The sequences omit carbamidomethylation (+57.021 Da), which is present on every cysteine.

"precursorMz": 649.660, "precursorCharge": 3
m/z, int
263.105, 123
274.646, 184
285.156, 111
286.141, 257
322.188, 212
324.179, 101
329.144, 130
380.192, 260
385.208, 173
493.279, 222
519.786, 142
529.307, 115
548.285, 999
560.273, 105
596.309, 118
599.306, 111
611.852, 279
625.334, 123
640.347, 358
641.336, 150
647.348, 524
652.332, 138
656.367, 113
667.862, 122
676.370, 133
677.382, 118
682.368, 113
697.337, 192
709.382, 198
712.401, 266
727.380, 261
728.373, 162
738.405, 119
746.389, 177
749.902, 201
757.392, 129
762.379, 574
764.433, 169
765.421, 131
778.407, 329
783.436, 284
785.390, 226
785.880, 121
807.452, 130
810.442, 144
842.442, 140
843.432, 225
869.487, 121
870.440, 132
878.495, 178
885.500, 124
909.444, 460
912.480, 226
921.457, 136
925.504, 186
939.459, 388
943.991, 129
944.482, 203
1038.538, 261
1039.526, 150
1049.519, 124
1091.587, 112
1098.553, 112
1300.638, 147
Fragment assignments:
322.19	y2
548.29	y4
274.65	y4²⁺
647.35	y5
324.18	y5²⁺
762.38	y6
909.44	y7
380.19	b3
493.28	b4
640.35	b5
727.38	b6
939.46	b8
1038.54	b9
1300.64	b11
921.46	b8-H2O
Ranked matches:
- EHLLFSPDVFDVPEFR | secure
Modified residues: none
Chemical formula: C92H131N21O26
Calculated mass: 1945.9574 Da
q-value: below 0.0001
Residues the ladder does not order: E1-L3, P7-D8, P13-E14, F15-R16

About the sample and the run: The sample material stems from Myxococcus xanthus. The sample: material: cells; treatment: biotin 100 µM and cephalexin 35 µg/ml; time: 4 h; medium: 1% CTT liquid medium; extract: streptavidin enrichment of biotinylated proteins, on-bead tryptic digest. The digestion used trypsin. Spectra were recorded on Orbitrap Exploris 480 using HCD fragmentation.